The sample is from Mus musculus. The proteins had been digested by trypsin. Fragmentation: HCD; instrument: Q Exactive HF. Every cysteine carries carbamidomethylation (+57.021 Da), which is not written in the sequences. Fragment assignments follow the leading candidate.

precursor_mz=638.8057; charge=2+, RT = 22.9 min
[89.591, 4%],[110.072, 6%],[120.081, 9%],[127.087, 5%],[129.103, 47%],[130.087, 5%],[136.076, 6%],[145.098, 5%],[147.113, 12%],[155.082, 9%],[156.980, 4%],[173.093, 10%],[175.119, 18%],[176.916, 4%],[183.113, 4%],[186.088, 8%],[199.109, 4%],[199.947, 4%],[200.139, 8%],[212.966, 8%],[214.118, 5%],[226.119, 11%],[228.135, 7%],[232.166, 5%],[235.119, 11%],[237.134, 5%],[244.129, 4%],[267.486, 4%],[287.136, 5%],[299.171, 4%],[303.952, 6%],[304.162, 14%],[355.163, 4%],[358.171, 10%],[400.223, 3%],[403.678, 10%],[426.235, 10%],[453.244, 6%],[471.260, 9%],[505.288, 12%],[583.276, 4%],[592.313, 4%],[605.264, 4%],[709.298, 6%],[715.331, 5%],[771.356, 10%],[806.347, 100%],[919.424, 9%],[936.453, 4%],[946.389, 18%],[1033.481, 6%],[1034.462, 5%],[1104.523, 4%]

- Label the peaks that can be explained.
    175.12 y1
  709.30 y6
  806.35 y7
  403.68 y7++
  919.42 y8
  1033.48 y9
  1104.52 y10
  173.09 b2
  244.13 b3
  358.17 b4
  471.26 b5
  155.08 b2-H2O
  226.12 b3-H2O
  453.24 b5-H2O
  145.10 a2
  186.09 int AN
  200.14 int NL-CO
  228.14 int NL
  287.14 int TAN
  299.17 int ANL
  400.22 int TANL

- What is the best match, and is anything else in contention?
  ATANLPACSTDR
Match confidence: good